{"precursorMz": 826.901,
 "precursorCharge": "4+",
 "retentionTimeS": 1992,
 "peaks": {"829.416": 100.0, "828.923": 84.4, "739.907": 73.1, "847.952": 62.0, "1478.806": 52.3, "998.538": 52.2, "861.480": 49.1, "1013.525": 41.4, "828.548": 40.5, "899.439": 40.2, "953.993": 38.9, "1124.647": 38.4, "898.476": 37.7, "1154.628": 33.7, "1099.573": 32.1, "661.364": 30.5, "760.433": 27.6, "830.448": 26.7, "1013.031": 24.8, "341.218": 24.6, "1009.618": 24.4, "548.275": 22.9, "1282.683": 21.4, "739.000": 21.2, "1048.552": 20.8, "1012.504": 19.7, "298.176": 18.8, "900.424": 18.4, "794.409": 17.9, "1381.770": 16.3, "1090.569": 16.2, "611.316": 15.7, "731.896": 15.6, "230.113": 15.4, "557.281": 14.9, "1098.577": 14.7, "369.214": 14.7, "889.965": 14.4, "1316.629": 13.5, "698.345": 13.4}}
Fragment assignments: nothing assigned
ID: unknown

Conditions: Sample source (organism): Homo sapiens. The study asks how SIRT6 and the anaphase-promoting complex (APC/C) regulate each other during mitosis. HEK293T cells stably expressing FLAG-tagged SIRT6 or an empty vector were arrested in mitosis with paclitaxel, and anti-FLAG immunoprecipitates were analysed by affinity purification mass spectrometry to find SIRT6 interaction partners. Experimental condition: strain: HEK293T; material: cells; treatment: paclitaxel (mitotic arrest); time: mitosis; medium: DMEM with 10% fetal bovine serum; extract: anti-FLAG immunoprecipitation, in-gel digest. Protease for the digest: trypsin. Instrument: Q Exactive HF, HCD.